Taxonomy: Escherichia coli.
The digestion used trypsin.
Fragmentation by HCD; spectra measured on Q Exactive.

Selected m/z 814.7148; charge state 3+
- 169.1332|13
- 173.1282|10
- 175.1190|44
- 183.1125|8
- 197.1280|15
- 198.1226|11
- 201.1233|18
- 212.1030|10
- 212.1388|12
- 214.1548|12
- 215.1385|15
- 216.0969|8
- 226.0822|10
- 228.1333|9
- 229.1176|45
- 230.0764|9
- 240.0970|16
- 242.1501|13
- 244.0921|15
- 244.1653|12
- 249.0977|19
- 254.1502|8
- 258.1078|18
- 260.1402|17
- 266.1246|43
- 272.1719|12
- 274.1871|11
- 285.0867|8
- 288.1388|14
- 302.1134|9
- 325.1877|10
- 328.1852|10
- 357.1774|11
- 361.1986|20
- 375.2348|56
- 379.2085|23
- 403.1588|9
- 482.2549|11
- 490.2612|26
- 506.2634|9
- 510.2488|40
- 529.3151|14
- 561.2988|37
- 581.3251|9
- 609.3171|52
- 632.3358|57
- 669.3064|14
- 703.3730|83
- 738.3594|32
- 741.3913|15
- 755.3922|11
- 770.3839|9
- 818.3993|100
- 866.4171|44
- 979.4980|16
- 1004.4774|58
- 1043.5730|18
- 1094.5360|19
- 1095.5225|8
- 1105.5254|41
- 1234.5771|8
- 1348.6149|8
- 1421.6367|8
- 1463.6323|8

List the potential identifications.
* HQLMVEQLDNETWDAAADTVR (99%)

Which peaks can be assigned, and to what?
y1 175.1190; y2 274.1871; y3 375.2348; y4 490.2612; y5 561.2988; y6 632.3358; y7 703.3730; y8 818.3993; y9 1004.4774; y10 1105.5254; y11 1234.5771; y12 1348.6149; y13 1463.6323; b2 266.1246; b3 379.2085; b4 510.2488; b5 609.3171; b6 738.3594; b7 866.4171; b8 979.4980; b9 1094.5360; b11(2+) 669.3064; b2-17 249.0977; b3-18 361.1986; b12-17 1421.6367; a4 482.2549; a5 581.3251; int TV-28 173.1282; int TV-18 183.1125; int TV 201.1233; int QL-28 214.1548; int NE-28 216.0969; int NE-18 226.0822; int VE 229.1176; int DN 230.0764; int EQ-18 240.0970; int QL 242.1501; int NE 244.0921; int EQ 258.1078; int WD 302.1134; int VEQ 357.1774; int TWD 403.1588

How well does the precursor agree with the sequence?
We calculate m/z 814.7167, so the error is -2.3 ppm.

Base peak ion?
The peak at m/z 818.3993 is y8: the last 8 residues (DAAADTVR), charge 1+.

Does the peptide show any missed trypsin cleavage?
Missed sites: 0.